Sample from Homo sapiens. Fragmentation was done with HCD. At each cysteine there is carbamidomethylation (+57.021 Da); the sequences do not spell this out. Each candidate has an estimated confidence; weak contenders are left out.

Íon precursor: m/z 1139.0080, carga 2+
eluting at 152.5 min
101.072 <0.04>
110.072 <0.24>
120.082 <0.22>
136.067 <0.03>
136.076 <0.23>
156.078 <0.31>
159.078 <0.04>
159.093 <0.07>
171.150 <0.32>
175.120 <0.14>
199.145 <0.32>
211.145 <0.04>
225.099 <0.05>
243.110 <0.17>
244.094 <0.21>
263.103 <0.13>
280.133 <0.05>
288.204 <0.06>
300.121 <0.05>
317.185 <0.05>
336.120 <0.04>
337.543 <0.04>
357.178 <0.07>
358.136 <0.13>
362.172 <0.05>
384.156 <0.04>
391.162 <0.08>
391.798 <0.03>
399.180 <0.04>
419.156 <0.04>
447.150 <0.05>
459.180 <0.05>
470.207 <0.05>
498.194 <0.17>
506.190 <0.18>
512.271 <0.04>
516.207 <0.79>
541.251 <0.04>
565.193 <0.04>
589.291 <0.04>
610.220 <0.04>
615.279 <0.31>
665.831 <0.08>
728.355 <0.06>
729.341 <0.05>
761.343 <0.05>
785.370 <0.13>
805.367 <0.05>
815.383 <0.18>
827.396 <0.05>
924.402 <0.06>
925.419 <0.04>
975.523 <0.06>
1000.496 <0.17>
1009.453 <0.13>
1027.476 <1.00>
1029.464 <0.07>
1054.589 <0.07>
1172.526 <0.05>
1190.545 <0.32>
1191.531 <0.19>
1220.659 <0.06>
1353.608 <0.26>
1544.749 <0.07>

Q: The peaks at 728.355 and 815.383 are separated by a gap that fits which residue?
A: The gap equals 87.028 and corresponds to serine (S), which has a residue mass of 87.032.

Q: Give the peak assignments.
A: 156.078 y1 +H, 243.110 y2 +S, 358.136 y3 +D, 459.180 y4 +T, 516.207 y5 +G, 615.279 y6 +V, 728.355 y7 +L, 815.383 y8 +S, 1027.476 y10 +PD, 1190.545 y11 +Y, 1353.608 y12 +Y, 199.145 b2 +VV, 589.291 b5 +FDQ, 761.343 b7 +DG, 924.402 b8 +Y, 225.099 y2-H2O, 498.194 y5-H2O, 1009.453 y10-H2O, 1172.526 y11-H2O, 171.150 a2, 159.078 int(GT), 244.094 int(DQ), 263.103 int(FD), 300.121 int(PDS), 336.120 int(DGY), 362.172 int(VFD), 384.156 int(GYY), 391.162 int(FDQ), 506.190 int(FDQD), 512.271 int(PDSLV), 101.072 Q immonium, 110.072 H immonium, 120.082 F immonium, 136.076 Y immonium

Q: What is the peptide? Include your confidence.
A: VVFDQDGYYYPDSLVGTDSH (prob. 0.99)

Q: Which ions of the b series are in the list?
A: b2, b5, b7 and b8.

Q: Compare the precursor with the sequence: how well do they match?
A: With a calculated m/z of 1139.0028, the error comes to +4.6 ppm.

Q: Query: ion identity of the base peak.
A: Ion y10 is the peak at m/z 1027.476: the last 10 residues (PDSLVGTDSH), charge 1+.